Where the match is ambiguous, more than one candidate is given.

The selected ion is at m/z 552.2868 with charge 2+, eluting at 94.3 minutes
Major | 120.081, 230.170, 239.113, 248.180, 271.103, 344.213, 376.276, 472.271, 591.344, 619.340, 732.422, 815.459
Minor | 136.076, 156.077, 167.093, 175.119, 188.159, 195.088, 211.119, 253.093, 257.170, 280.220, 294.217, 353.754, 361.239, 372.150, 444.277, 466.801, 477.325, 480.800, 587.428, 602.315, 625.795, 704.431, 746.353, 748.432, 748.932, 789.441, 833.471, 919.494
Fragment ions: 271.103 y2 +HD, 372.150 y3 +T, 344.213 b1 +[+229.1629]-N, 472.271 b2 +Q, 619.340 b3 +F, 732.422 b4 +I, 833.471 b5 +T, 253.093 y2-H2O, 602.315 b3-NH3, 815.459 b5-H2O, 444.277 a2, 591.344 a3, 704.431 a4, 211.119 internal-TH-CO, 239.113 internal-TH, 120.081 imm(F), 230.170 cleaved tag
Possible sequences:
1. [+229.1629]-NQFITHD: 98%
Molecular formula: C46[13C]4H75N12[15N]O15
Calculated mass: 1102.5610 Da
Precursor error: -1.8 ppm
Cleavages seen: 5 of 6
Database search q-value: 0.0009
Measured neutral mass: 1102.559 Da
Stretches of unproven order: H6-D7

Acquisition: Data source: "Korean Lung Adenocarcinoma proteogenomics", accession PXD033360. The sample analysed here came from Homo sapiens. The digesting enzyme was trypsin. Measured on Q Exactive (HCD).